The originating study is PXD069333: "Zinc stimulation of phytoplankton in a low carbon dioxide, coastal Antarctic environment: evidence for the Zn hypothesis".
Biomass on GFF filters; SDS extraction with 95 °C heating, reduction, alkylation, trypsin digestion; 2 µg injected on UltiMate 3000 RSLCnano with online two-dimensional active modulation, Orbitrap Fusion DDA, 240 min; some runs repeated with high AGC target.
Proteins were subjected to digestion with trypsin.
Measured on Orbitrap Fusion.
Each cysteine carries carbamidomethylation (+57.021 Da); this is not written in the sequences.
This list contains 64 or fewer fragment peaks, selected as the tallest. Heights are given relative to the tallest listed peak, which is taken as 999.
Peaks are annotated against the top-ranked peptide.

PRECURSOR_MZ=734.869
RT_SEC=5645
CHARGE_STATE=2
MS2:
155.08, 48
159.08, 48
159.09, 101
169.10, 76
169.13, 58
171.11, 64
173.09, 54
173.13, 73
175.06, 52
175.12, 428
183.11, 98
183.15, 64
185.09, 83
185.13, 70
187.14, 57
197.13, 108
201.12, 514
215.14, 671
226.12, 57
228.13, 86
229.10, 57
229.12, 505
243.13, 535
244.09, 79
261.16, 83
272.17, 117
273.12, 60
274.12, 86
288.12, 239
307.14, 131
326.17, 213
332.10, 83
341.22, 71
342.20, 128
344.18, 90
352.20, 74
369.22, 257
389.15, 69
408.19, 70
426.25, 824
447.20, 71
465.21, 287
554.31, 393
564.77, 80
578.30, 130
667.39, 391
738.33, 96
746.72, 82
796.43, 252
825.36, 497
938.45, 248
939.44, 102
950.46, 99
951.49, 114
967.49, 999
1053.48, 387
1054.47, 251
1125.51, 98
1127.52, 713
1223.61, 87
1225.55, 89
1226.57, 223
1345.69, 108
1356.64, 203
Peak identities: 175.12 = y1 | 272.17 = y2 | 369.22 = y3 | 426.25 = y4 | 554.31 = y5 | 667.39 = y6 | 796.43 = y7 | 967.49 = y9 | 1127.52 = y10 | 229.12 = b2 | 342.20 = b3 | 352.20 = y3-NH3 | 950.46 = y9-NH3 | 201.12 = a2 | 155.08 = int GP | 215.14 = int EL-CO | 243.13 = int EL | 244.09 = int NE | 274.12 = int LC | 332.10 = int CGN | 389.15 = int DLC
First choice: IDLCGNELQGPPR
Conf.: 90%
Next best: nothing close
Mods: only the fixed ones; Theoretical neutral mass: 1467.7140 Da; Matched intensity: 58%; Bond coverage: 10 of 12; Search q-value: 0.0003; Measured neutral mass: 1467.723 Da; Order taken from the database: I1-D2, G5-N6